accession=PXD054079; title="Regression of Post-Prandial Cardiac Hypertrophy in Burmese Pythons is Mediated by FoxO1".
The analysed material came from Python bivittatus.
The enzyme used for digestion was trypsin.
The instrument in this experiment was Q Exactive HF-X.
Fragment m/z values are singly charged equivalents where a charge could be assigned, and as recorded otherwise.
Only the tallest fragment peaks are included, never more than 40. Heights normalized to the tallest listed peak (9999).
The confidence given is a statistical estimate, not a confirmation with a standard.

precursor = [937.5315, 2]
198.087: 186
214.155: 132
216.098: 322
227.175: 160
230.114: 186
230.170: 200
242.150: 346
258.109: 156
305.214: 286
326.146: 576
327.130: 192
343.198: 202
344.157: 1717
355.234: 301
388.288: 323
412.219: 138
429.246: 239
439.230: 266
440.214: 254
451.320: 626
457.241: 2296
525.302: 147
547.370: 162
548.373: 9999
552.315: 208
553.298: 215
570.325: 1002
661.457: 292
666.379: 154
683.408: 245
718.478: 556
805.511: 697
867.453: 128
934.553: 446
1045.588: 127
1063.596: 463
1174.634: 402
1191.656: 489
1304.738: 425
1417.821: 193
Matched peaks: 451.320 = y1 +K(tmtpro) | 548.373 = y2 +P | 661.457 = y3 +I | 718.478 = y4 +G | 805.511 = y5 +S | 934.553 = y6 +E | 1063.596 = y7 +E | 1191.656 = y8 +Q | 1304.738 = y9 +I | 1417.821 = y10 +I | 216.098 = b2 +NT | 344.157 = b3 +Q | 457.241 = b4 +I | 570.325 = b5 +I | 683.408 = b6 +I | 1045.588 = y7-H2O | 1174.634 = y8-NH3 | 198.087 = b2-H2O | 326.146 = b3-H2O | 327.130 = b3-NH3 | 439.230 = b4-H2O | 440.214 = b4-NH3 | 552.315 = b5-H2O | 553.298 = b5-NH3 | 666.379 = b6-NH3 | 429.246 = a4 | 214.155 = int. QI-CO | 227.175 = int. II | 230.114 = int. TQ | 242.150 = int. QI | 258.109 = int. QE | 343.198 = int. TQI | 355.234 = int. QII | 305.214 = tag ion
Sequence: NTQIIIQEESGIPK(tmtpro)
Conf.: secure
Error: +0.2 ppm; Explained intensity: 96%; Bond coverage: 12 of 13; Taxon: Python bivittatus; Precursor neutral mass: 1873.048 Da